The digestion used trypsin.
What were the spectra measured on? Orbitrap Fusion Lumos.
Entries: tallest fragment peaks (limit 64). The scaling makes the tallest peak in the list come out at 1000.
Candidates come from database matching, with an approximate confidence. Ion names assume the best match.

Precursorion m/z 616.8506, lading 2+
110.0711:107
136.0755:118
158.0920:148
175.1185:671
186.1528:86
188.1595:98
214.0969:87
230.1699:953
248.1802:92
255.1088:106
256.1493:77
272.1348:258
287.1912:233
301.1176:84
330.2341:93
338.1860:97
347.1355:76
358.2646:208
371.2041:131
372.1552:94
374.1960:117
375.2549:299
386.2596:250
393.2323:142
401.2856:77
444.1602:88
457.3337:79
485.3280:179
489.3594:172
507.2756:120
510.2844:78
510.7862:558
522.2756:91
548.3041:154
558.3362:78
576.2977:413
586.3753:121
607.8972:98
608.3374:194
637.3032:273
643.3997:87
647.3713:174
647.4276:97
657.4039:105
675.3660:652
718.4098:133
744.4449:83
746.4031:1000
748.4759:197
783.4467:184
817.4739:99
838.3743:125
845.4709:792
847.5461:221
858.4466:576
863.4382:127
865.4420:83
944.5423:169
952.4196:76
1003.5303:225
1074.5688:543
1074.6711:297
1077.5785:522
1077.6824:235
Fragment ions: 175.1185 y1 +R, 558.3362 y5, 657.4039 y6 +V, 287.1912 b1 +[TMT6plex]-G, 576.2977 b3 +AW[Dioxidation], 675.3660 b4 +V, 746.4031 b5 +A, 845.4709 b6 +V, 944.5423 b7 +V, 158.0920 y1-17, 272.1348 y2-17, 371.2041 y3-17, 858.4466 y7-17, 330.2341 a2, 548.3041 a3, 647.3713 a4, 718.4098 a5, 817.4739 a6, 608.3374 precursor-17^2, 230.1699 tag ion
Hits:
1. [TMT6plex]-GAW[Dioxidation]VAVVNR (prob. 0.90)
Modified residues: a TMT 6/10/11-plex tag on the N-terminus and dioxidation on W3 | Formula: C52[13C]4H90N15[15N]O15 | Mass error: -0.8 ppm | Explained intensity: 49% | Cleavages seen: 7 of 8 | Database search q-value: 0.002 | Precursor neutral mass: 1231.687 Da | Order not shown by the fragments: A2-W3